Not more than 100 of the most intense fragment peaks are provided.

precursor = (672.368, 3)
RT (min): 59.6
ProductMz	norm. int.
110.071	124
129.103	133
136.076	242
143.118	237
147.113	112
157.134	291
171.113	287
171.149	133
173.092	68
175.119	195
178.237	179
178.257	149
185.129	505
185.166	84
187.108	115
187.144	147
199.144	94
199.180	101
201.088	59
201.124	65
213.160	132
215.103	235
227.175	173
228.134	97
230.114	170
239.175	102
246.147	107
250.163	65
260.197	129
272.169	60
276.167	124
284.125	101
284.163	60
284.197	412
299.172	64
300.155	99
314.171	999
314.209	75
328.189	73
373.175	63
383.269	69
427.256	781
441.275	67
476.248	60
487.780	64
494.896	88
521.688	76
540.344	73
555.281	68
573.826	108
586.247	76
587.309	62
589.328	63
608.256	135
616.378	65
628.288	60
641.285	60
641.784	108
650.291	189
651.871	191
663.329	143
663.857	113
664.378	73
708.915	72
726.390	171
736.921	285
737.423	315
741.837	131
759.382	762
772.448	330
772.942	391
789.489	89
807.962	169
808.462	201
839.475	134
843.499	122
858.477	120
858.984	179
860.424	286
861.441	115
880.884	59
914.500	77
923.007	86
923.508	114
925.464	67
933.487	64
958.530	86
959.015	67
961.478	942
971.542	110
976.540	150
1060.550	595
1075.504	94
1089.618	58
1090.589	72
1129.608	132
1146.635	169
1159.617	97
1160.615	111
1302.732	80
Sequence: VAETAAGLGVGLHIHLAETR
Reliability: 90%
Chemical formula: C88H147N27O27
Theoretical neutral mass: 2014.0960 Da
Backbone bonds with an ion: 16 of 19
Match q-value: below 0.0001
Order not shown by the fragments: G7-L8, G9-V10, A17-E18
Ions assigned: 175.119 y1, 276.167 y2, 476.248 y4, 589.328 y5, 726.390 y6, 839.475 y7, 976.540 y8, 1089.618 y9, 1146.635 y10, 573.826 y10++, 1302.732 y12, 651.871 y12++, 736.921 y14++, 772.448 y15++, 807.962 y16++, 858.477 y17++, 923.007 y18++, 958.530 y19++, 171.113 b2, 300.155 b3, 230.114 y4-NH3++, 1129.608 y10-NH3, 914.500 y18-NH3++, 143.118 a2, 228.134 GLG internal, 299.172 AGLG internal, 314.171 LAE internal, 373.175 AETA internal, 110.071 immonium H, 737.423 y14++ isotope, 808.462 y16++ isotope, 858.984 y17++ isotope, 923.508 y18++ isotope

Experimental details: The specimen is from Moorella thermoacetica ATCC 39073. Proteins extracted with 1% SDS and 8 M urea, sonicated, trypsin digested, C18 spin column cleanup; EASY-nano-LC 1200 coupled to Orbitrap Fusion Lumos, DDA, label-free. Recorded for this sample: strain: ATCC 39073. Protease used: trypsin. Fragmentation by HCD; spectra measured on Orbitrap Fusion Lumos.